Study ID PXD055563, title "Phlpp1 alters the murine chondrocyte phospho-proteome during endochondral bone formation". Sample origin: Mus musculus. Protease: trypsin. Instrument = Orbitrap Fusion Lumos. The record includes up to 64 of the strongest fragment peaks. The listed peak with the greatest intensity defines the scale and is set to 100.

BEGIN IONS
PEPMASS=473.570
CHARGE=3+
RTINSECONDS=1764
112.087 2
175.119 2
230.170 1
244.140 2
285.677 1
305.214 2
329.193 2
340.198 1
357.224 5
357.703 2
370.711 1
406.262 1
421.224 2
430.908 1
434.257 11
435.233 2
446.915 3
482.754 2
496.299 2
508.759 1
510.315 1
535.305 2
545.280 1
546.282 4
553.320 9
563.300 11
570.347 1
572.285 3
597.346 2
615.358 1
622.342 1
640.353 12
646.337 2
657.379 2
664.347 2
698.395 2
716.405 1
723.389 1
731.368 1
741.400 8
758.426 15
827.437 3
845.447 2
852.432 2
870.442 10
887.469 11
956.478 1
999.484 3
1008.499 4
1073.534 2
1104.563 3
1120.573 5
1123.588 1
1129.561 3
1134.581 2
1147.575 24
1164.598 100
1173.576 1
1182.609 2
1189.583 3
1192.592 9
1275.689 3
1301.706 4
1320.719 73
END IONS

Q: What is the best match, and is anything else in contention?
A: [TMTpro]-EETSGRLS[Phospho]R
Confidence: very strong

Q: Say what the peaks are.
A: {"175.12": "y1 +R", "434.26": "b1 +[TMTpro]-E", "563.30": "b2 +E", "664.35": "b3 +T", "482.75": "b6^2+ +SGR", "244.14": "y2-98", "357.22": "y3-98", "570.35": "y5-98", "285.68": "y5-98^2+", "657.38": "y6-98", "329.19": "y6-98^2+", "758.43": "y7-98", "887.47": "y8-98", "646.34": "b3-18", "406.26": "a1", "535.31": "a2", "112.09": "imm. R-17", "305.21": "intact tag"}

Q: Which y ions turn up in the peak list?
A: y1.

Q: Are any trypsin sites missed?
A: 1 missed, following R6.